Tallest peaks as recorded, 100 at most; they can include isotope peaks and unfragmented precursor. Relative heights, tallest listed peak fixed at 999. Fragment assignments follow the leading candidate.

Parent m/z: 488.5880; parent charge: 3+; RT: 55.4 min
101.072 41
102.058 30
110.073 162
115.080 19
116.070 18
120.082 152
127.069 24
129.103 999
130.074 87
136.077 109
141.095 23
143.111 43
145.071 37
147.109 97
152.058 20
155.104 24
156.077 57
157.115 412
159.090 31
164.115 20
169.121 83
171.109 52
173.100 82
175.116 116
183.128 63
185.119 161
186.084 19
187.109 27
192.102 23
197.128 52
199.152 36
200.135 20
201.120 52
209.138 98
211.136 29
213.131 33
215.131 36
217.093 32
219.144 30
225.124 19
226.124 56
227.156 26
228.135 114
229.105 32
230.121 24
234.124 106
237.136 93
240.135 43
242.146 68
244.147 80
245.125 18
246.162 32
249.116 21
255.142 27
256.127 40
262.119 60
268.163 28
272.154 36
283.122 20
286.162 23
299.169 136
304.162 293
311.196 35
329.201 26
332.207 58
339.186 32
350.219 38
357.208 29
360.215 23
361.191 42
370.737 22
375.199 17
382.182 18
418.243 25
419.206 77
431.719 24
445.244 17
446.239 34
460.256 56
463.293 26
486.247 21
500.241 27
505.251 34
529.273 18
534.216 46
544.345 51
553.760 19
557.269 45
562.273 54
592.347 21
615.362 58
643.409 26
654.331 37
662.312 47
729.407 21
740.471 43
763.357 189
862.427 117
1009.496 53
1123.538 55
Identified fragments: 120.082 is imm. F, 129.103 is a2, 228.135 is b3, 299.169 is internal AIN, 304.162 is y2, 382.182 is y6^2+, 431.719 is y7^2+, 446.239 is internal AINF, 505.251 is y8^2+, 534.216 is y4, 553.760 is y9-17^2+, 562.273 is y9^2+, 654.331 is y11^2+, 662.312 is y5, 763.357 is y6, 862.427 is y7, 1009.496 is y8, 1123.538 is y9
Candidates, best first:
#1 GVAINFVTKDDER (99%)
PTMs: none
Calculated mass: 1462.7416 Da
Explained intensity: 38%
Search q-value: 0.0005
Precursor neutral mass: 1462.742 Da
Residues whose order the peaks leave open: G1-V2, E12-R13

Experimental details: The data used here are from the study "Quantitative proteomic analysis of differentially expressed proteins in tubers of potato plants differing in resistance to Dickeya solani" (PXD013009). The specimen is from Solanum tuberosum. Recorded for this sample: material: tuber tissue. Digestion of the proteins employed trypsin. What were the spectra measured on? Q Exactive.